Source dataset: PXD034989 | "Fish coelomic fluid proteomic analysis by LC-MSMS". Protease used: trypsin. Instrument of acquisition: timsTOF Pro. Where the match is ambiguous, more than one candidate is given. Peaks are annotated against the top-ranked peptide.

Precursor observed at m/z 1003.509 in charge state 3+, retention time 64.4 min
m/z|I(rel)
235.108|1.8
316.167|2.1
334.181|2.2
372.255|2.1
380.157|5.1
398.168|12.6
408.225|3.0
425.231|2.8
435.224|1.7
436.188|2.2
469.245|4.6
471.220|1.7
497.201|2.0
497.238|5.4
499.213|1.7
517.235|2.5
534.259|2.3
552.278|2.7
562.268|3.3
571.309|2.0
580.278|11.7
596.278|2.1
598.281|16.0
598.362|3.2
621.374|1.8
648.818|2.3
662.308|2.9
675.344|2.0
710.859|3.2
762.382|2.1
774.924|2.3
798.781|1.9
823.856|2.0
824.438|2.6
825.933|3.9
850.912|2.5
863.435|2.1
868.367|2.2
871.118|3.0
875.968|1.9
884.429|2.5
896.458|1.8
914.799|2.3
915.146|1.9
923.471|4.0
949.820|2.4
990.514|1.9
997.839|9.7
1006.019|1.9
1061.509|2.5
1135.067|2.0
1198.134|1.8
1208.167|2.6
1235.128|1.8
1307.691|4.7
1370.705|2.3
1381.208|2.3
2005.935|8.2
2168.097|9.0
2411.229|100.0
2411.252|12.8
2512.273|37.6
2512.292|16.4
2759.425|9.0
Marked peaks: 235.108 int(SF), 372.255 y3, 380.157 b3-H2O, 398.168 b3, 435.224 int(SFVT), 469.245 a4, 497.238 b4, 580.278 b5-H2O, 598.281 b5, 710.859 y13++, 774.924 y14++, 871.118 y24+++, 997.839 prec-NH3+++, 1370.705 y25-H2O++, 2411.229 y22, 2512.292 y23
Possible identities:
  YSFVTPFTSMVVTKPQGEDSQVAHKPK | low, 60%
  something unlisted | low, 40%